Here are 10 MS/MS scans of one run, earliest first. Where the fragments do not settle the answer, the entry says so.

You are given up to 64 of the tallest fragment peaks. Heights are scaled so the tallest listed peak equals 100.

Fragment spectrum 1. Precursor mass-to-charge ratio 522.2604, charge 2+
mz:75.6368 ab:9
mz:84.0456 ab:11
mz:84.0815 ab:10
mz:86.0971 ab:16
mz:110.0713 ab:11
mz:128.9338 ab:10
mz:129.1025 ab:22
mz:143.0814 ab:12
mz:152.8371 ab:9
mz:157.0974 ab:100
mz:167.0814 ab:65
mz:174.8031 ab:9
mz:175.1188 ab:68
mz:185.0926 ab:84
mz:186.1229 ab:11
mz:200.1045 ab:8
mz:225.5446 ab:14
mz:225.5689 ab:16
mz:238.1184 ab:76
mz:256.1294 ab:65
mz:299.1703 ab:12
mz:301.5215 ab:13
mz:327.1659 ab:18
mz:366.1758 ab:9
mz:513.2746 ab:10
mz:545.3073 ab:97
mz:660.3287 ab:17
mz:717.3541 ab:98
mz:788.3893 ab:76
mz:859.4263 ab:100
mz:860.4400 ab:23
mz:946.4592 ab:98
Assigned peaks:
y1 175.1188
y5 545.3073
y6 660.3287
y7 717.3541
y8 788.3893
y9 859.4263
y10 946.4592
b2 185.0926
b3 256.1294
b4 327.1659
b2-H2O 167.0814
b3-H2O 238.1184
b5-H2O 366.1758
a2 157.0974
a4 299.1703
int. AA 143.0814
int. AAG 200.1045
immonium E-H2O 84.0456
immonium L/I 86.0971
What it could be:
1. PSAAGDGALER (0.99)
Mods: none | Elemental formula: C42H70N14O17 | Theoretical neutral mass: 1042.5043 Da | Bond coverage: 7 of 10

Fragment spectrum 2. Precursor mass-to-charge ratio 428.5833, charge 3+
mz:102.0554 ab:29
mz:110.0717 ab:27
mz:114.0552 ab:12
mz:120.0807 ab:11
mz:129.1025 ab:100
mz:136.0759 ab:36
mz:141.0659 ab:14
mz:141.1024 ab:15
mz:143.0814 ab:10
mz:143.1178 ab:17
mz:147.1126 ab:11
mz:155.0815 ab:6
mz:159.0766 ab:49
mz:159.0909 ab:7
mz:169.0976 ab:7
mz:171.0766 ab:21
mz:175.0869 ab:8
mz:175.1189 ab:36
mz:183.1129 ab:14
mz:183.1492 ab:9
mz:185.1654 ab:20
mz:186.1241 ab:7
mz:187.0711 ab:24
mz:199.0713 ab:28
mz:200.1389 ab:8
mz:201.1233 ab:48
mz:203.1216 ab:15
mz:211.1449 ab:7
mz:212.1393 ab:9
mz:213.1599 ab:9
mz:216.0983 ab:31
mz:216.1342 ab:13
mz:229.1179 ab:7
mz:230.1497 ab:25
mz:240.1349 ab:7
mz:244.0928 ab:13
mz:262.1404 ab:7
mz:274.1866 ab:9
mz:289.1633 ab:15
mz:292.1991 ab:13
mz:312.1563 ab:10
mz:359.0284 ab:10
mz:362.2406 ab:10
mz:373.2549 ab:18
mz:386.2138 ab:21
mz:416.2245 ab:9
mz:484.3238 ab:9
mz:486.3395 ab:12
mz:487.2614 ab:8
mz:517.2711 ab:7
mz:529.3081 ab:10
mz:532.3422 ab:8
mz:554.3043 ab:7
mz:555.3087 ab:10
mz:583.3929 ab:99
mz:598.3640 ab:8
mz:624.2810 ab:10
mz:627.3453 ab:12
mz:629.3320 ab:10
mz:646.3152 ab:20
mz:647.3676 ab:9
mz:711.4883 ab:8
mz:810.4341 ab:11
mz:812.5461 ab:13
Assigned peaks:
y1 175.1189
y2 274.1866
y3 373.2549
y4 486.3395
y5 583.3929
y5²⁺ 292.1991
y6 711.4883
b2 244.0928
b10²⁺ 555.3087
a2 216.0983
immonium E 102.0554
What it could be:
1. [+57.0215]-GEEVTKPLVVR (0.50)
2. GE[+57.0215]EVTKPLVVR (0.10)
3. GEE[+57.0215]VTKPLVVR (0.05)
Same sequence; the site is what is uncertain.

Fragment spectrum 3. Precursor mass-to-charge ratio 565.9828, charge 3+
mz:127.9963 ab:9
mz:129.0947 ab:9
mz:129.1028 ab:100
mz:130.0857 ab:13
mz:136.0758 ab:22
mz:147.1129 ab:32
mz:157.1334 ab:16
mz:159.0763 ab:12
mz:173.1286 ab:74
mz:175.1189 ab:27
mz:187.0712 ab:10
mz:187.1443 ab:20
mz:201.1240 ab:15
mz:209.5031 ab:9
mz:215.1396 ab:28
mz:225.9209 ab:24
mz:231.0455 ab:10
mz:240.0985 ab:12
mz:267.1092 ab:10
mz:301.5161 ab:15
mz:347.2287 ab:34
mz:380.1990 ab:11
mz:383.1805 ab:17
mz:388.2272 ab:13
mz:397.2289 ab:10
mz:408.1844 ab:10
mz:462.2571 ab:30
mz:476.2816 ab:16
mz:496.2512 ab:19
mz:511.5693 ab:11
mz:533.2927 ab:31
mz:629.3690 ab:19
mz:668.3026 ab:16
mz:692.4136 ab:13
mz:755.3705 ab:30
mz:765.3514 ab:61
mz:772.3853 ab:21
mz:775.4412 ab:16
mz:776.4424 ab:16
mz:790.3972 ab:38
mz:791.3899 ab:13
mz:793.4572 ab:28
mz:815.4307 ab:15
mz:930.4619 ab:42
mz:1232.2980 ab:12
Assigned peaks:
y1 147.1129
y3 347.2287
y4 462.2571
y5 533.2927
y7 790.3972
b6 692.4136
b7 793.4572
b7²⁺ 397.2289
y1-H2O 129.1028
y1-NH3 130.0857
y7-H2O 772.3853
b7-H2O 775.4412
b7-H2O²⁺ 388.2272
b7-H2O M+1 776.4424
What it could be:
1. KIHEIATIEQAN[+0.9840]SIK (0.99)
Mods: deamidation on N12 | Elemental formula: C74H126N20O25 | Theoretical neutral mass: 1694.9203 Da | Bond coverage: 7 of 14

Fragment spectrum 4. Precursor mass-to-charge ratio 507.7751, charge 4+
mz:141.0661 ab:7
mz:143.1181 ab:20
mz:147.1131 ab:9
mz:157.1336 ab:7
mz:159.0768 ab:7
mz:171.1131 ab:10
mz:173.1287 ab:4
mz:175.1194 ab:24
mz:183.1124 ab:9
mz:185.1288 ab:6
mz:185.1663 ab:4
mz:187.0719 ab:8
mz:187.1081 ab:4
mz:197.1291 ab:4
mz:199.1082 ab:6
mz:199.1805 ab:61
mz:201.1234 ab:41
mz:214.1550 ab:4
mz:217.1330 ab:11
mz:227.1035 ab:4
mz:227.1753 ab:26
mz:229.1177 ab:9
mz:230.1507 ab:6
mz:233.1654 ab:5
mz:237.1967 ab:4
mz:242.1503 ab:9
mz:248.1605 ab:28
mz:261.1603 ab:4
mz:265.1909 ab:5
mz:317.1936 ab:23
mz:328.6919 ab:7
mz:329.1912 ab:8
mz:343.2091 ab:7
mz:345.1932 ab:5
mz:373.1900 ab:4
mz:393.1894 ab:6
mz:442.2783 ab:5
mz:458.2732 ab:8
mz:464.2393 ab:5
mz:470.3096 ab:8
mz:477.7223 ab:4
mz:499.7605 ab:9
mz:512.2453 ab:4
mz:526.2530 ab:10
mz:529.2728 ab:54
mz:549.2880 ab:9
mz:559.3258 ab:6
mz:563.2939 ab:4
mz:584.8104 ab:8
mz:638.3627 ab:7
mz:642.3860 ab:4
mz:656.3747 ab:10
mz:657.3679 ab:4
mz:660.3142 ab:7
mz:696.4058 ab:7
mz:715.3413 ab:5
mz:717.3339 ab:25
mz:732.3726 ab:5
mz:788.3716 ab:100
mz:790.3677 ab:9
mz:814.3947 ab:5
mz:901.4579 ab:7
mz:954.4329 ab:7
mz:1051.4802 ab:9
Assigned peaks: no assignments
What it could be: no peptide assigned

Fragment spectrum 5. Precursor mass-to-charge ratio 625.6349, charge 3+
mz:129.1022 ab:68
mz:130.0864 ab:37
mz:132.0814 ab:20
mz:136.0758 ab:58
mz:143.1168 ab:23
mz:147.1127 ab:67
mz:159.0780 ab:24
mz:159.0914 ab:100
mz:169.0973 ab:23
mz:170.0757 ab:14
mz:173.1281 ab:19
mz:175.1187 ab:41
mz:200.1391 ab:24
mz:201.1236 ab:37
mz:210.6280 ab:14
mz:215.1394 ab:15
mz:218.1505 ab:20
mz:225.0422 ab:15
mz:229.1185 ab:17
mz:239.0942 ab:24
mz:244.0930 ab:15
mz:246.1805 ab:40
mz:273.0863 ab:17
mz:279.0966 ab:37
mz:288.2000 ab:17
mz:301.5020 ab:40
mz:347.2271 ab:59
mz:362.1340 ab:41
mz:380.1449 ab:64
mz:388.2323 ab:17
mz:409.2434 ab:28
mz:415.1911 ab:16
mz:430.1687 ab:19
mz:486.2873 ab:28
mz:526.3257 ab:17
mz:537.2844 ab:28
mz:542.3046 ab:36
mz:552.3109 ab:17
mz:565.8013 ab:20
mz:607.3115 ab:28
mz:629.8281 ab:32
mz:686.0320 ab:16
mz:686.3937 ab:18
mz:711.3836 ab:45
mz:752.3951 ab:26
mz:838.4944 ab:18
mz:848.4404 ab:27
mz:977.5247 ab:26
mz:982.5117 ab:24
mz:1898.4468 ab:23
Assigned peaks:
y1 175.1187
y4 388.2323
y7 711.3836
y8 848.4404
y11²⁺ 537.2844
y12²⁺ 565.8013
y14²⁺ 629.8281
b3 244.0930
b4 430.1687
immonium W 159.0914
What it could be:
1. GADWWGAGPGAHSHVGGVR at M+1 (0.99)
Mods: none | Elemental formula: C83H116N28O23 | Theoretical neutral mass: 1872.8768 Da | Bond coverage: 9 of 18

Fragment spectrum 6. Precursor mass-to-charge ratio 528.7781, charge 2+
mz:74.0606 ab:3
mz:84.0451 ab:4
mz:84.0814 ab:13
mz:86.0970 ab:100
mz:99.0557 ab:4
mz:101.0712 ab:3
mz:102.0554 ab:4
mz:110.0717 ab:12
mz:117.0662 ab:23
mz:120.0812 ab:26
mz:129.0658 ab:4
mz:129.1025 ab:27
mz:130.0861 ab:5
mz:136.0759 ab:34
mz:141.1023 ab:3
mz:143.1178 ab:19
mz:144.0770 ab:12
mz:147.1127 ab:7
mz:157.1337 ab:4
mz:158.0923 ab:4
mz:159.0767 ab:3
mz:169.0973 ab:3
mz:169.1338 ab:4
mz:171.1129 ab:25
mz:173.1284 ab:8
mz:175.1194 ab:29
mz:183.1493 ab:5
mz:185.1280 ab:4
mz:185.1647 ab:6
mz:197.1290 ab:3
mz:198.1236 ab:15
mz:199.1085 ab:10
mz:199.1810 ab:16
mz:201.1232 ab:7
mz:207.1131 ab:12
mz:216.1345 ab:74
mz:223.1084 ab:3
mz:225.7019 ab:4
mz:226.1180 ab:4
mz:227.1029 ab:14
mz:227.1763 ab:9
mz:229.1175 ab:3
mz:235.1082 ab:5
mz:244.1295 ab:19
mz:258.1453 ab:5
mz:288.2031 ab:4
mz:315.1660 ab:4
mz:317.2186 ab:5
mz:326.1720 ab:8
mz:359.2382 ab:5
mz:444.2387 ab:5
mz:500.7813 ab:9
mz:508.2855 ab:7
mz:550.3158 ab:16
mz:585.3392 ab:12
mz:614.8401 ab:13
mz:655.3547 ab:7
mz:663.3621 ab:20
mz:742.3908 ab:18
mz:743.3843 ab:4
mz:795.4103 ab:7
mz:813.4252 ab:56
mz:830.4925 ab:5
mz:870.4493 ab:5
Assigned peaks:
y1 175.1194
y4 508.2855
y5 655.3547
y6 742.3908
y7 813.4252
b2 244.1295
b3 315.1660
b7 795.4103
y1-NH3 158.0923
b2-H2O 226.1180
a1 117.0662
a2 216.1345
int. VAS 258.1453
immonium F 120.0812
What it could be:
1. [+57.0215]-SVASFFVSR (0.55)

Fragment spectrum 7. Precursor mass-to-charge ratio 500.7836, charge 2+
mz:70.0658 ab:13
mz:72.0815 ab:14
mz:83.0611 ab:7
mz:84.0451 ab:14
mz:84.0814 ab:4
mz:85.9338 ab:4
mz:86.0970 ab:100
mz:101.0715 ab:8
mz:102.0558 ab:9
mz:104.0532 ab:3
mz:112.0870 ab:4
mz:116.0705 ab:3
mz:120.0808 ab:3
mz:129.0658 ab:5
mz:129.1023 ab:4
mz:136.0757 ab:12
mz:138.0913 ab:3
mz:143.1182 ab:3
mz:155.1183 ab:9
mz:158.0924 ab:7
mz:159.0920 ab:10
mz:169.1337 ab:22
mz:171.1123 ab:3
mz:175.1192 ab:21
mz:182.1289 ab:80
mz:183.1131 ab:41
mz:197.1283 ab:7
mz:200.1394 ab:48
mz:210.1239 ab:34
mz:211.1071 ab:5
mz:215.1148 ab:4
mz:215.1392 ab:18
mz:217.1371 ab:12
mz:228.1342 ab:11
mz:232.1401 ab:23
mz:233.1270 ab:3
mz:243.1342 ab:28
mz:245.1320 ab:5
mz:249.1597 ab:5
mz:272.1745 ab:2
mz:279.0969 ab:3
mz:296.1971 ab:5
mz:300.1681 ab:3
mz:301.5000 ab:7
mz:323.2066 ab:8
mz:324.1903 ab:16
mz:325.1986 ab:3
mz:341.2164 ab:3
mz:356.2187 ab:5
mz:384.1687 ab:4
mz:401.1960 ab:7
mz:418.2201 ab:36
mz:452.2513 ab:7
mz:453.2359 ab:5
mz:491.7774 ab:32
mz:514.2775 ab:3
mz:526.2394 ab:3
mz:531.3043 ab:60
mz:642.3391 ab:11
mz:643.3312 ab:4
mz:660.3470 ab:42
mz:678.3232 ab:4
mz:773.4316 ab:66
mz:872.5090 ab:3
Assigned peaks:
y1 175.1192
y2 232.1401
y3 418.2201
y4 531.3043
y5 660.3470
y6 773.4316
b2 228.1342
b3 341.2164
y1-NH3 158.0924
y2-NH3 215.1148
y3-NH3 401.1960
y4-NH3 514.2775
y5-H2O 642.3391
b2-H2O 210.1239
b2-NH3 211.1071
b3-H2O 323.2066
b3-NH3 324.1903
b4-H2O 452.2513
b4-NH3 453.2359
a1 101.0715
a2 200.1394
p-H2O²⁺ 491.7774
int. LE-CO 215.1392
int. LE 243.1342
int. LEL 356.2187
immonium V 72.0815
immonium E-H2O 84.0451
immonium L/I 86.0970
immonium E 102.0558
immonium R-NH3 112.0870
immonium W 159.0920
What it could be:
1. QVLELWGR (0.99)
Mods: none | Elemental formula: C46H73N13O12 | Theoretical neutral mass: 999.5502 Da | Bond coverage: 6 of 7

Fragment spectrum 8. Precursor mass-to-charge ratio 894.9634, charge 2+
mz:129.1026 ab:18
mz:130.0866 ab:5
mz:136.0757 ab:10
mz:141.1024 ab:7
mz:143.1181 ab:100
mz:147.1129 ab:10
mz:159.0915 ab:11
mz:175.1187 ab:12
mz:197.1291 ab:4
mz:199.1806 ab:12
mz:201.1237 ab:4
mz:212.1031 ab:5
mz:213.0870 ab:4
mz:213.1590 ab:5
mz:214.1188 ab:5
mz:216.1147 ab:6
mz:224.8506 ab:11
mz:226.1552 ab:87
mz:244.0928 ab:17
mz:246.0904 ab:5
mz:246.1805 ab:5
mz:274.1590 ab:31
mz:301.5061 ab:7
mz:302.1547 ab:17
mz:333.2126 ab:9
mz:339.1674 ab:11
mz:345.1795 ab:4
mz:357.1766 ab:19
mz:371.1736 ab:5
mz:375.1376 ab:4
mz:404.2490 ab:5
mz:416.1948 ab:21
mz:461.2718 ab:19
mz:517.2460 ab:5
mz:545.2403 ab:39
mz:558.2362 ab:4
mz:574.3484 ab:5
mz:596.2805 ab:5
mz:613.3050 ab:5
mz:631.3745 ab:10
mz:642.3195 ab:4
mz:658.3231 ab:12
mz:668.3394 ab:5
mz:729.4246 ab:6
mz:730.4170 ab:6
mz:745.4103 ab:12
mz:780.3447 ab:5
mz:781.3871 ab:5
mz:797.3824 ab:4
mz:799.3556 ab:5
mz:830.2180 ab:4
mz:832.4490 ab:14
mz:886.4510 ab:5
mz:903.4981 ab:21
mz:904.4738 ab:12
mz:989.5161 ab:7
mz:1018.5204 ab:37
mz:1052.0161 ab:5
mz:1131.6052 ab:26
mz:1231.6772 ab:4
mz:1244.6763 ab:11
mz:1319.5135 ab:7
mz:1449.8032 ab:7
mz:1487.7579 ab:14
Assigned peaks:
y1 147.1129
y2 246.1805
y3 333.2126
y4 404.2490
y5 461.2718
y6 574.3484
y7 631.3745
y8 745.4103
y9 832.4490
y10 903.4981
y11 1018.5204
y12 1131.6052
y13 1244.6763
y15 1487.7579
b2 302.1547
b3 416.1948
b4 545.2403
b5 658.3231
b7 886.4510
y1-H2O 129.1026
y1-NH3 130.0866
a1 143.1181
a2 274.1590
a4 517.2460
int. NE 244.0928
int. MN 246.0904
int. NEL-H2O 339.1674
int. NEL 357.1766
What it could be:
1. [+57.0215]-LMNELLDASNGLGASVK (0.70)

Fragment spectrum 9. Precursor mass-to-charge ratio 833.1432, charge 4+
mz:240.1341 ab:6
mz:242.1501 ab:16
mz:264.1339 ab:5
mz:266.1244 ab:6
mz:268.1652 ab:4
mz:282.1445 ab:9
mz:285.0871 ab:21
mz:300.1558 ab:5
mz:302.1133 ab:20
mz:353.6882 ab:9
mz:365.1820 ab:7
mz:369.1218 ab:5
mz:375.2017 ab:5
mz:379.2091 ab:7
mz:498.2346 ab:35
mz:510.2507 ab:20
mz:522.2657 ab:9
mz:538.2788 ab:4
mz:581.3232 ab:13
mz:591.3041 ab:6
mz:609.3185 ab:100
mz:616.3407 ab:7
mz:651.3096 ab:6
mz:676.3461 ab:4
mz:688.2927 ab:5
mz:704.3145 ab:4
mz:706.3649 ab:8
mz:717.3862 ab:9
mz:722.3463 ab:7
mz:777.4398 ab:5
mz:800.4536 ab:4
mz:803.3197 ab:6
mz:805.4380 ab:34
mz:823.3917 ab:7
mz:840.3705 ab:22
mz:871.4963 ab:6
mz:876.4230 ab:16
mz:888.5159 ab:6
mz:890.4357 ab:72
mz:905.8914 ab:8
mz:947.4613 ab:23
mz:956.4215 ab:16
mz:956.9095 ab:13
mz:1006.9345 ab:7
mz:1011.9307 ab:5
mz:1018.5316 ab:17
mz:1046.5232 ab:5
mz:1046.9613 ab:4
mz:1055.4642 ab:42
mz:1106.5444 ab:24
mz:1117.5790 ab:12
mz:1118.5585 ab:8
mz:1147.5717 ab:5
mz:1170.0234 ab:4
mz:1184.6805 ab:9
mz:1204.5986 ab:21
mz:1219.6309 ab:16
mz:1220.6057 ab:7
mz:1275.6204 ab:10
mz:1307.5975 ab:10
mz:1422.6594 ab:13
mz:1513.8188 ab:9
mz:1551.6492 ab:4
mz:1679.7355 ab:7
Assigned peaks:
y3 375.2017
y4 522.2657
y5 651.3096
y6 722.3463
y8 890.4357
y9 1018.5316
y10 1147.5717
y11 1307.5975
y15 1679.7355
y15²⁺ 840.3705
y16²⁺ 905.8914
y17²⁺ 956.4215
y18²⁺ 1006.9345
y19²⁺ 1055.4642
b3 266.1244
b4 379.2091
b5 510.2507
b6 609.3185
b7 706.3649
b7²⁺ 353.6882
b8 805.4380
b10 1106.5444
b11 1219.6309
y19-NH3²⁺ 1046.9613
b6-H2O 591.3041
a6 581.3232
a8 777.4398
int. PAA 240.1341
int. PTT-H2O 282.1445
int. PTT 300.1558
int. WD 302.1133
int. PVWD 498.2346
What it could be:
1. AHGLMVPVWDLPTTMGAEDC[+57.0215]EKPAAEFAER at M+1 (0.99)
Mods: carbamidomethylation on C20 | Elemental formula: C145H222N38O46S3 | Theoretical neutral mass: 3327.5363 Da | Bond coverage: 20 of 29

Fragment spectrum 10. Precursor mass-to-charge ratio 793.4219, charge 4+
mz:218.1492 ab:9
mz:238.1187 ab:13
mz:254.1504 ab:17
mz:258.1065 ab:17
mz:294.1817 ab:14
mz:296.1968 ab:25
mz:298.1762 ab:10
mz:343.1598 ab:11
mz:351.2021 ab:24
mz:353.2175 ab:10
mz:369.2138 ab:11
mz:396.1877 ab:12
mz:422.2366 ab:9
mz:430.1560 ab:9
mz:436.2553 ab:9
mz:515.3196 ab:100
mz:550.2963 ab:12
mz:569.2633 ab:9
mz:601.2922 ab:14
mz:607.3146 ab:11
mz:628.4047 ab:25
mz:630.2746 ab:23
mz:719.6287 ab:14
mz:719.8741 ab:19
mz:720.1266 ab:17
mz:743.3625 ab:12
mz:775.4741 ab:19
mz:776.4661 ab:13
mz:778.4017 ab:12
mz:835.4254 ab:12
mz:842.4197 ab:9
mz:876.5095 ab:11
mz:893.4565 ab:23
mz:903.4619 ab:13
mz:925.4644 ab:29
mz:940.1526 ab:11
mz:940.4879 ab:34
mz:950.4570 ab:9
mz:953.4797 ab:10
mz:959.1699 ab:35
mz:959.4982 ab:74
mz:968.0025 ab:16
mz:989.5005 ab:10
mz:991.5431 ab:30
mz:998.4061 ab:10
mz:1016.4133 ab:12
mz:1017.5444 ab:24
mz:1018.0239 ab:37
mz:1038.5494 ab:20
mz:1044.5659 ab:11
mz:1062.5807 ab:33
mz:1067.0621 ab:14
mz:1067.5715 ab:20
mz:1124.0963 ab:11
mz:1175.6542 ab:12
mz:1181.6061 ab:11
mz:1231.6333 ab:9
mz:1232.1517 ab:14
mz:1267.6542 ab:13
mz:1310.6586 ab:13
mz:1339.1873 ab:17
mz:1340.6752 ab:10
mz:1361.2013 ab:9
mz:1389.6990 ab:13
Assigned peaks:
y2 294.1817
y4 436.2553
y5 550.2963
y7 835.4254
y8 950.4570
y15²⁺ 903.4619
y16²⁺ 968.0025
y17²⁺ 1017.5444
y18²⁺ 1067.0621
y21²⁺ 1231.6333
y23²⁺ 1310.6586
y24²⁺ 1339.1873
y25²⁺ 1389.6990
y26³⁺ 959.1699
b3 296.1968
b10 925.4644
b11 1038.5494
y16-NH3²⁺ 959.4982
int. VPT 298.1762
int. PTGS 343.1598
y18²⁺ M+1 1067.5715
What it could be:
1. VPVPTGSATDLVVELEREVTKDE[+57.0215]VNAAFK (0.40)
2. VPVPTGSATDLVVELEREVTKD[+57.0215]EVNAAFK (0.20)
Same sequence; the site is what is uncertain.

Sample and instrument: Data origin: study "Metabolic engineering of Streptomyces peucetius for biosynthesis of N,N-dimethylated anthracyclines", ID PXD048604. The sample analysed here came from Streptomyces peucetius subsp. caesius. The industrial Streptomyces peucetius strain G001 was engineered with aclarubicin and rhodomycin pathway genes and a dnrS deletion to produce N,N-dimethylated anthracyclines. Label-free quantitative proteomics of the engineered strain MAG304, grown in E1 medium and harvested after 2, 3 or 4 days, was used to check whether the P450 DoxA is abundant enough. Protein digestion was performed with trypsin. How were the spectra acquired? On Q Exactive HF, using HCD.